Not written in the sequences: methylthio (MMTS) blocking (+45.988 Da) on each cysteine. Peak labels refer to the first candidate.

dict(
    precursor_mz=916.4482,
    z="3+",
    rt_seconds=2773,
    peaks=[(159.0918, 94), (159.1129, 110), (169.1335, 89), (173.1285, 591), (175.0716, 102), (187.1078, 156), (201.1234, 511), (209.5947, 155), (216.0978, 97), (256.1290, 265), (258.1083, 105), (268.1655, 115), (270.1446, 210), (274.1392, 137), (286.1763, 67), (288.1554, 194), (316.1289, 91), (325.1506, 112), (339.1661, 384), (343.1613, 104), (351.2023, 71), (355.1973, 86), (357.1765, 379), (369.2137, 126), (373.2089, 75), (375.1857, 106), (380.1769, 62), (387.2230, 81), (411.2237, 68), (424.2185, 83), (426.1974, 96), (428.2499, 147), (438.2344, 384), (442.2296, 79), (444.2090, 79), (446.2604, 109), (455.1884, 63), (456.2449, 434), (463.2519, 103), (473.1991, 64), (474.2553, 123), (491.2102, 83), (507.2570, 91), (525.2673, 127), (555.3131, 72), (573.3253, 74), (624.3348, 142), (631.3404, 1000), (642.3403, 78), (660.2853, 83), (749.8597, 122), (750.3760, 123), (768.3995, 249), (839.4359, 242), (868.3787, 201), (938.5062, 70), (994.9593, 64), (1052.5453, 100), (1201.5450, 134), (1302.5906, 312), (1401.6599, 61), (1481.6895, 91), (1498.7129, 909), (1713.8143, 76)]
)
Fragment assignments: 463.2519 -> y4; 631.3404 -> y6; 768.3995 -> y7; 839.4359 -> y8; 938.5062 -> y9; 1052.5453 -> y10; 1201.5450 -> y11; 1302.5906 -> y12; 1401.6599 -> y13; 1498.7129 -> y14; 749.8597 -> y14++; 1713.8143 -> y16; 994.9593 -> y19++; 201.1234 -> b2; 288.1554 -> b3; 375.1857 -> b4; 474.2553 -> b5; 573.3253 -> b6; 1481.6895 -> y14-NH3; 270.1446 -> b3-H2O; 357.1765 -> b4-H2O; 456.2449 -> b5-H2O; 555.3131 -> b6-H2O; 642.3403 -> b7-H2O; 173.1285 -> a2; 446.2604 -> a5; 159.1129 -> internal SV-CO; 175.0716 -> internal SS; 187.1078 -> internal SV; 216.0978 -> internal SQ; 256.1290 -> internal SSV-H2O; 268.1655 -> internal SVV-H2O; 274.1392 -> internal SSV; 286.1763 -> internal SVV; 373.2089 -> internal SSVV; 387.2230 -> internal LSSV; 660.2853 -> internal PVTCNV
Peptide candidates:
- SLSSVVSVTSSSQPVTCNVAHPATNTK [0.99]
PTMs: only the fixed ones
Chemical formula: C113H191N33O42S2
Backbone bonds with an ion: 17 of 26
Stretches of unproven order: S1-L2, S7-V8, T9-S11, S12-Q13, P22-A23, T24-K27

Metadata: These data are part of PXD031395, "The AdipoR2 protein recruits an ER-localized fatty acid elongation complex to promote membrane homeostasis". Species listed for the study: Caenorhabditis elegans and Homo sapiens. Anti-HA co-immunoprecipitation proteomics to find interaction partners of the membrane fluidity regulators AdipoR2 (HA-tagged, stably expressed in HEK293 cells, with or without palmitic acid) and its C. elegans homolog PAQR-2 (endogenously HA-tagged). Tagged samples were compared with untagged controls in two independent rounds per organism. The sample: strain: HEK293; material: cells; genotype: HA::AdipoR2 stable expression; extract: anti-HA immunoprecipitate; method: Q Exactive HF, HCD. The digesting enzyme was trypsin. MS/MS fragmentation: HCD.